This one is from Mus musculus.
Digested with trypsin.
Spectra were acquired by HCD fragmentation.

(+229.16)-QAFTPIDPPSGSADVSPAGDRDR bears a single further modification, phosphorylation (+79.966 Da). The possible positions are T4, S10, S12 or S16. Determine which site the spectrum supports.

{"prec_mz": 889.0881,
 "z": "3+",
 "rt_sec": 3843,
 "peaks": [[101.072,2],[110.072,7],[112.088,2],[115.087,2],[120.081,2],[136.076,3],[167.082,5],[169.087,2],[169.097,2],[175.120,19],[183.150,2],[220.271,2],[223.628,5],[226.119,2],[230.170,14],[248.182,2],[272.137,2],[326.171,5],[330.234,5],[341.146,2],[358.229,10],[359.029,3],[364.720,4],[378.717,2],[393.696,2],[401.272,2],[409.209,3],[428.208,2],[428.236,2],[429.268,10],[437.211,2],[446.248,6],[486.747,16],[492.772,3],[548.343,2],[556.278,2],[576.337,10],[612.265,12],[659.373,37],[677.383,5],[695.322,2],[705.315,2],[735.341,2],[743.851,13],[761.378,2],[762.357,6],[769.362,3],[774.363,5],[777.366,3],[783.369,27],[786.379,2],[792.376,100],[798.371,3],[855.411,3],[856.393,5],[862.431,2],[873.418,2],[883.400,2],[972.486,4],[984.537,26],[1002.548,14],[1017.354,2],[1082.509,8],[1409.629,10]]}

Checked against y15^2 at 743.851, y16^2 at 792.376 and b7 at 1082.509: T4 fits, no fit for S10. y15^2 at 743.851, y16^2 at 792.376 and b7 at 1082.509: consistent with T4, not with S12. y9^2 at 486.747, y15^2 at 743.851 and y16^2 at 792.376 will fit T4 but will not fit S16. The modification is located at T4, i.e. (+229.16)-QAFT(+79.97)PIDPPSGSADVSPAGDRDR.

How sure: 99%
Fragment matches: Imm-Q = 101.07, Imm-R-NH3 = 112.09, Imm-F = 120.08, internal PA = 169.10, y1 = 175.12, y3^2 = 223.63, internal PAG = 226.12, whole tag = 230.17, y2-H2O = 272.14, internal PID = 326.17, a1 = 330.23, internal PAGD = 341.15, b1 = 358.23, y7^2 = 393.70, a2 = 401.27, y8-H2O^2 = 428.21, y3-H2O = 428.24, b2 = 429.27, y8^2 = 437.21, y3 = 446.25, y9^2 = 486.75, a3 = 548.34, b3 = 576.34, b4-H3PO4 = 659.37, y14^2 = 695.32, y15-NH3^2 = 735.34, y15^2 = 743.85, y7-NH3 = 769.36, y16-H2O^2 = 783.37, y7 = 786.38, y16^2 = 792.38, y8-H2O = 855.41, y8-NH3 = 856.39, y8 = 873.42, y9 = 972.49, b7-H3PO4 = 984.54, b7 = 1082.51